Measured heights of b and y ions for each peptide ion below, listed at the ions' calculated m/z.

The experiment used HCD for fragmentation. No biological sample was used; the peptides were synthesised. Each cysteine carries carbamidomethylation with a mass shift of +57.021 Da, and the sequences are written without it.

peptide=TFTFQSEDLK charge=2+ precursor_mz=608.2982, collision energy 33
[
147.113	220 = y1
249.123	580 = b2
260.197	330 = y2
350.171	120 = b3
360.182	10 = y6^2
375.224	120 = y3
433.716	40 = y7^2
484.240	20 = y8^2
504.266	60 = y4
591.298	330 = y5
719.357	300 = y6
866.425	400 = y7
967.473	1000 = y8
1114.542	30 = y9
]

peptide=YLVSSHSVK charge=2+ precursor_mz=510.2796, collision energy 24
[
147.113	40 = y1
246.181	10 = y2
277.155	740 = b2
333.213	30 = y3
372.206	200 = y7^2
376.223	80 = b3
428.748	140 = y8^2
463.255	10 = b4
470.272	20 = y4
557.304	70 = y5
644.336	460 = y6
743.405	1000 = y7
856.489	80 = y8
873.446	20 = b8
]

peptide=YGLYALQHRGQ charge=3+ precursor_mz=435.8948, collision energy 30
[
147.076	580 = y1
221.092	210 = b2
334.176	370 = b3
360.199	190 = y3
369.704	150 = y6^2
405.222	480 = y7^2
486.754	740 = y8^2
497.258	640 = y4
543.296	300 = y9^2
571.807	1000 = y10^2
625.316	620 = y5
738.401	450 = y6
809.438	520 = y7
972.501	140 = y8
]

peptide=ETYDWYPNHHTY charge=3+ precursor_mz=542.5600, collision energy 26
[
182.081	100 = y1
231.098	70 = b2
283.129	100 = y2
384.675	330 = y6^2
420.188	60 = y3
466.206	830 = y7^2
509.188	10 = b4
557.247	60 = y4
559.246	690 = y8^2
616.760	1000 = y9^2
671.290	40 = y5
695.267	20 = b5
698.291	660 = y10^2
722.799	10 = b11^2
748.815	70 = y11^2
768.342	860 = y6
931.406	140 = y7
1117.485	30 = y8
1232.512	20 = y9
]

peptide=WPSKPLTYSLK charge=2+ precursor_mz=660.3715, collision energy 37
[
147.113	360 = y1
260.197	100 = y2
284.139	40 = b2
347.229	140 = y3
371.171	70 = b3
411.242	50 = y7^2
499.266	30 = b4
510.292	120 = y4
567.332	120 = y10^2
611.340	150 = y5
724.424	80 = y6
810.451	90 = b7
821.477	1000 = y7
949.572	90 = y8
1036.604	180 = y9
1133.656	130 = y10
]

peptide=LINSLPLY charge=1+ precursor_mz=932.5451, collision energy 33
[
182.081	22 = y1
227.175	494 = b2
295.165	191 = y2
341.218	303 = b3
392.218	1000 = y3
428.250	686 = b4
505.302	90 = y4
541.334	45 = b5
638.387	22 = b6
]

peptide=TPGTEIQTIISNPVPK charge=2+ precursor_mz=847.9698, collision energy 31
[
147.113	70 = y1
199.108	70 = b2
244.166	1000 = y2
256.129	80 = b3
357.177	90 = b4
440.287	180 = y4
486.219	140 = b5
554.330	60 = y5
599.304	120 = b6
641.362	120 = y6
727.362	120 = b7
754.446	180 = y7
797.446	190 = y15^2
828.410	90 = b8
867.530	140 = y8
941.494	220 = b9
968.578	250 = y9
1054.578	90 = b10
1096.636	320 = y10
1141.610	40 = b11
1209.720	190 = y11
1255.653	100 = b12
1338.763	120 = y12
1451.774	30 = b14
1496.832	70 = y14
]

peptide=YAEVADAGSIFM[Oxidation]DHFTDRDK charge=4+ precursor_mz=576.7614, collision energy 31
[
147.113	60 = y1
235.108	340 = b2
364.150	320 = b3
418.241	110 = y3
443.196	40 = y10^3
459.725	80 = y7^2
463.219	160 = b4
480.891	40 = y11^3
517.239	80 = y8^2
533.268	40 = y4
534.256	90 = b5
590.756	190 = y9^2
634.315	110 = y5
649.283	370 = b6
664.290	1000 = y10^2
720.320	50 = b7
720.832	300 = y11^2
764.348	240 = y12^2
777.341	40 = b8
781.384	130 = y6
792.859	350 = y13^2
828.378	100 = y14^2
864.373	30 = b9
885.891	80 = y15^2
886.385	80 = b16^2
918.443	180 = y7
921.410	60 = y16^2
1033.470	70 = y8
1180.505	10 = y9
]

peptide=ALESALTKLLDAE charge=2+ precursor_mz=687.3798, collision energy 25
[
148.060	810 = y1
185.128	970 = b2
219.098	820 = y2
314.171	540 = b3
334.124	530 = y3
401.203	300 = b4
447.209	190 = y4
472.240	470 = b5
560.293	130 = y5
578.335	390 = b11^2
585.324	290 = b6
595.319	130 = y11^2
613.853	210 = b12^2
686.372	240 = b7
688.388	500 = y6
789.435	950 = y7
902.519	1000 = y8
927.551	360 = b9
973.556	470 = y9
1040.635	800 = b10
1060.589	810 = y10
1155.662	650 = b11
1189.631	520 = y11
]

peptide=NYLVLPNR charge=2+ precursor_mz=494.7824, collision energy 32
[
250.153	40 = y4^2
278.114	340 = b2
386.215	160 = y3
391.198	430 = b3
499.299	1000 = y4
598.367	670 = y5
711.451	880 = y6
874.515	30 = y7
]